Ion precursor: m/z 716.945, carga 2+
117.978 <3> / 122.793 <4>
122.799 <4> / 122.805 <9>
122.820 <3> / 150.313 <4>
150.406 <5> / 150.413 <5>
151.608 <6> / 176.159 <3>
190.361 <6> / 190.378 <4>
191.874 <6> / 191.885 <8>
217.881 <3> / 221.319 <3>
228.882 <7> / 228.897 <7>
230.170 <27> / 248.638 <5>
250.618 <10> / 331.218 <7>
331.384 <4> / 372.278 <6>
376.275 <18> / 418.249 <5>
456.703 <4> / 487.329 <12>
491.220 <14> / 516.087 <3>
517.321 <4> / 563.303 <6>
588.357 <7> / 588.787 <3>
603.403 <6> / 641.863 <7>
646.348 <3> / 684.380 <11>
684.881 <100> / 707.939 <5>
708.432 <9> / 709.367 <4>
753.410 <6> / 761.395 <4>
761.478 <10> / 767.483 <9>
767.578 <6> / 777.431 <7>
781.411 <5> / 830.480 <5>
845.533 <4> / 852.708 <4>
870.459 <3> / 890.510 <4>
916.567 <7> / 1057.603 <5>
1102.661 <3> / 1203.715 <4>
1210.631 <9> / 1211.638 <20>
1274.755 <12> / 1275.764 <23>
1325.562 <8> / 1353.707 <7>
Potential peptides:
1) (tmt)-TSVAEINLK(tmt) (99%)
Modified residues: a TMT 6/10/11-plex tag on the N-terminus and a TMT 6/10/11-plex tag on K9
Bond coverage: 6 of 8
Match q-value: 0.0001
Residues whose order the peaks leave open: E5-I6, N7-L8
Assigned peaks:
  230.170 cleaved tag
  331.218 b1
  376.275 y1
  418.249 b2
  517.321 b3
  588.357 b4
  603.403 y3
  707.939 p-H2O²⁺
  708.432 p-NH3²⁺
  830.480 b6
  845.533 y5
  916.567 y6
  1057.603 b8
  1102.661 y8

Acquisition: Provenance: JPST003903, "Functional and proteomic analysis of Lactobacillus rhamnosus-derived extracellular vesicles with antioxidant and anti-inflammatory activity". Sample species: Lacticaseibacillus rhamnosus. Conditions of this sample: strain: BS-Pro-8 (KCTC 15876BP); material: bacterial vesicles (extracellular vesicles and cell-derived vesicles, pooled); method: TMT 6-plex, nano-LC C18, Orbitrap Exploris 480; tmt channels: extracellular vesicles and cell-derived vesicles. The peptides come from proteins digested with trypsin. The peptide ions were fragmented by HCD.